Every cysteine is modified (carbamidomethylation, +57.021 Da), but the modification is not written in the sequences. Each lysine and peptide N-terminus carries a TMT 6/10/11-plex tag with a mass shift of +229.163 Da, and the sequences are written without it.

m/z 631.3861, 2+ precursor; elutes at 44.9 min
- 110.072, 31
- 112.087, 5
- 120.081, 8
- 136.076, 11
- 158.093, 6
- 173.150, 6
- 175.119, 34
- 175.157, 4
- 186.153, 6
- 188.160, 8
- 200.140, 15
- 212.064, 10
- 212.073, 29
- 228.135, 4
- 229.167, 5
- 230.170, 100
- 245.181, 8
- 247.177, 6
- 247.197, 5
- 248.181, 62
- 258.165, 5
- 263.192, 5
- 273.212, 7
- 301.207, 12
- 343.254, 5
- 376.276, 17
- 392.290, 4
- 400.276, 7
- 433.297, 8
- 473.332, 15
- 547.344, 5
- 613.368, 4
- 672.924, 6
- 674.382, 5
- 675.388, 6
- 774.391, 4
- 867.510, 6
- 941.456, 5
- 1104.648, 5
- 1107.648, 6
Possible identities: {"AVFAGGPGK": 0.90}
Modified residues: only the fixed ones
Molecular formula: C53[13C]8H98N12[15N]2O14
Precursor error: -1.5 ppm
Explained intensity: 33%
Backbone bonds with an ion: 5 of 8
Protein: Phycobilisome rod-core linker polypeptide (Synpcc7942_2030, Q31LK9)
Species: Synechococcus elongatus
Interpreted peaks:
230.170  intact tag
376.276  y1
301.207  b1
433.297  y2
120.081  immonium F
273.212  a1
400.276  b2
547.344  b3

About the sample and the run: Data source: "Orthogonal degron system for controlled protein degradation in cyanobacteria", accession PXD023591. Sample from Synechococcus elongatus PCC 7942 = FACHB-805. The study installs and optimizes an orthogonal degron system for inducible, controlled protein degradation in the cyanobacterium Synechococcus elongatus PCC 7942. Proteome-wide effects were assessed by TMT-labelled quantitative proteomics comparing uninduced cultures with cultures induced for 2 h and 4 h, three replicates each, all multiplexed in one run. Sample details: strain: PCC 7942; method: TMT labelling, nanoLC-MS/MS Q Exactive HF-X, HCD DDA; mixed conditions: uninduced, 2 h induced, 4 h induced degron system (3 replicates each). enzyme=trypsin.